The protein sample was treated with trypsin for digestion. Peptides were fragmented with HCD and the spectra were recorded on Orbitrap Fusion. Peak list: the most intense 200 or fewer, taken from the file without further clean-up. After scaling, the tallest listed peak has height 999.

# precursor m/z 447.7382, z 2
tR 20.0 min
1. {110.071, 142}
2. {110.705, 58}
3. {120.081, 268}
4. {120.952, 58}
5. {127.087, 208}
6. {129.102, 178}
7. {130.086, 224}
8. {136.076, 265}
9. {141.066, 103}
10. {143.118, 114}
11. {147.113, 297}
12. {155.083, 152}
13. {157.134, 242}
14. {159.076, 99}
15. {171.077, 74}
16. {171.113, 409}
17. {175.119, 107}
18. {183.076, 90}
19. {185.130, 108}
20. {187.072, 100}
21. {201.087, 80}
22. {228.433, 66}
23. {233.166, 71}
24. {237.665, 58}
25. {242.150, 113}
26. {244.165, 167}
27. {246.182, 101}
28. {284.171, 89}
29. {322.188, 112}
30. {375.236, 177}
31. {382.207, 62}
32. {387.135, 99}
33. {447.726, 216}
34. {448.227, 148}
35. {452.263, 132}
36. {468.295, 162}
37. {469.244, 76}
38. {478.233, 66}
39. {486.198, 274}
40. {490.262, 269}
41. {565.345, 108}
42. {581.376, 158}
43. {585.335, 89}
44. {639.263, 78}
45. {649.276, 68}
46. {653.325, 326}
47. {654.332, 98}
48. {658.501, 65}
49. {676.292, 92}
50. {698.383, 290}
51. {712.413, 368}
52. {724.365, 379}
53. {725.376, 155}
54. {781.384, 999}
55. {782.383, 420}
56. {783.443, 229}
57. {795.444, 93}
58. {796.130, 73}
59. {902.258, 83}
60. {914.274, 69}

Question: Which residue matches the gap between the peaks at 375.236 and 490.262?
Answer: The two peaks differ by 115.026; this matches aspartate (D), residue mass 115.027.

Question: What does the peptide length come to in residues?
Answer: It contains 8 residues.

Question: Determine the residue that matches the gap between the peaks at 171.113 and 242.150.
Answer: The interval measures 71.037 and matches alanine (A), residue mass 71.037.

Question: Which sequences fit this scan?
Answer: LGAYDSIR (99%)

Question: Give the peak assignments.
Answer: y7 (781.38); y7 isotope (782.38); b2 (171.11); y6 (724.37); y5 (653.33); y4 (490.26); imm Y (136.08); y3 (375.24); a2 (143.12); b3 (242.15); y1 (175.12); y5 isotope (654.33)

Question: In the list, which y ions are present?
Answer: y1, y3, y4, y5, y6 and y7.

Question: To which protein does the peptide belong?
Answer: Laminin subunit beta-2 (Lamb2, P15800), residues 1330 to 1337.